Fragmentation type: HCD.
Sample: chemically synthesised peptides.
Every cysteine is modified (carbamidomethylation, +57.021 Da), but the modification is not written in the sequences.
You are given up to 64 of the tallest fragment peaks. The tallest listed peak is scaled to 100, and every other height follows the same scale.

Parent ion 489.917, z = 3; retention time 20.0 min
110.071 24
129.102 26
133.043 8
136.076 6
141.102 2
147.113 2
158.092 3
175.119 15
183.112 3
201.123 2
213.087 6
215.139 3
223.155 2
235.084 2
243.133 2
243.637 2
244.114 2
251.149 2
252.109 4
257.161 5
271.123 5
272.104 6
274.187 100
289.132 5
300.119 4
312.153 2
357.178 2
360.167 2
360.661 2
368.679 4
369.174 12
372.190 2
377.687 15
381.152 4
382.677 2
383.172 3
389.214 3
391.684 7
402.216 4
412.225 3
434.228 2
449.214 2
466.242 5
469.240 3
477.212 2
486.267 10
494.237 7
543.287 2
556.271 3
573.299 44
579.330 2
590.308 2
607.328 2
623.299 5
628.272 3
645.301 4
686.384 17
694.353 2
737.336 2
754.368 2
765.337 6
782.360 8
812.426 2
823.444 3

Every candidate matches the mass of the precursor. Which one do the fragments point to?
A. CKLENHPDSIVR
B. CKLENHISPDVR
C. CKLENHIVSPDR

Answer B: CKLENHISPDVR. A count of matched b and y ions gives 12 for A, 15 for B and 12 for C.

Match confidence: very high
Identified fragments: 110.071 -> imm(H) | 133.043 -> a1 | 158.092 -> y1-NH3 | 175.119 -> y1 | 183.112 -> internal IS-H2O | 201.123 -> internal IS | 213.087 -> internal PD | 215.139 -> internal LE-CO | 223.155 -> internal HI-CO | 243.133 -> internal LE | 243.637 -> y4++ | 251.149 -> internal HI | 252.109 -> internal NH | 257.161 -> y2-NH3 | 271.123 -> b2-H2O | 272.104 -> b2-NH3 | 274.187 -> y2 | 289.132 -> b2 | 300.119 -> internal SPD | 312.153 -> internal PDV | 357.178 -> internal LEN | 372.190 -> y3-NH3 | 381.152 -> internal ENH | 382.677 -> b6-H2O++ | 383.172 -> b6-NH3++ | 389.214 -> y3 | 391.684 -> b6++ | 402.216 -> b3 | 412.225 -> y7++ | 486.267 -> y4 | 494.237 -> internal LENH | 556.271 -> y5-NH3 | 573.299 -> y5 | 590.308 -> y10++ | 628.272 -> b5-NH3 | 645.301 -> b5 | 686.384 -> y6 | 754.368 -> a6 | 765.337 -> b6-NH3 | 782.360 -> b6 | 823.444 -> y7